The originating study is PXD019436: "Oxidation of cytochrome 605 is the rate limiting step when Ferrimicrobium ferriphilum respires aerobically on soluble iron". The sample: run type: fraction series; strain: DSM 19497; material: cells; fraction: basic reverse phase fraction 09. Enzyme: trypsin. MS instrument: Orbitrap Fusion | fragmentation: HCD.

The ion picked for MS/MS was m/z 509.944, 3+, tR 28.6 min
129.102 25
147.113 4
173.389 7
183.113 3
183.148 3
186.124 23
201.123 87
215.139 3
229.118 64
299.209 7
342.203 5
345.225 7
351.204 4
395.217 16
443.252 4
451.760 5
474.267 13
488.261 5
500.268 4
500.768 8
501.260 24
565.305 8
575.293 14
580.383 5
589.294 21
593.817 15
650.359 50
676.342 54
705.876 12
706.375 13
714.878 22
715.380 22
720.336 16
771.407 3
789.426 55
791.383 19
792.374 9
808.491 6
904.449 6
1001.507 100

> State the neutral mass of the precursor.
1526.810 Da, which is the difference m/z − 1.00728 multiplied by 3.

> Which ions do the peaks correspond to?
1001.507: y9; 201.123: a2; 229.118: b2; 650.359: y12 2+; 501.260: y9 2+; 186.124: GK internal; 715.380: y13 2+ isotope; 714.878: y13 2+; 589.294: y5; 791.383: y7; 720.336: y6; 593.817: y11 2+; 706.375: y13-NH3 2+; 474.267: y4; 705.876: y13-H2O 2+; 565.305: y10 2+; 345.225: y3; 299.209: LGK internal; 904.449: y8; 808.491: b8; 342.203: b3

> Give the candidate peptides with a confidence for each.
1. VELGKPIAMDEGLR [0.99]

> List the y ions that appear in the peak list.
y3, y4, y5, y6, y7, y8, y9, y10, y11, y12 and y13.

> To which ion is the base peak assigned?
The signal at m/z 1001.507 is annotated y9: the last 9 residues (PIAMDEGLR), charge 1+.

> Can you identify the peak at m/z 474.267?
m/z 474.267 corresponds to y4, i.e. the last 4 residues (EGLR), charge 1+.

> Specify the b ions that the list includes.
b2, b3 and b8.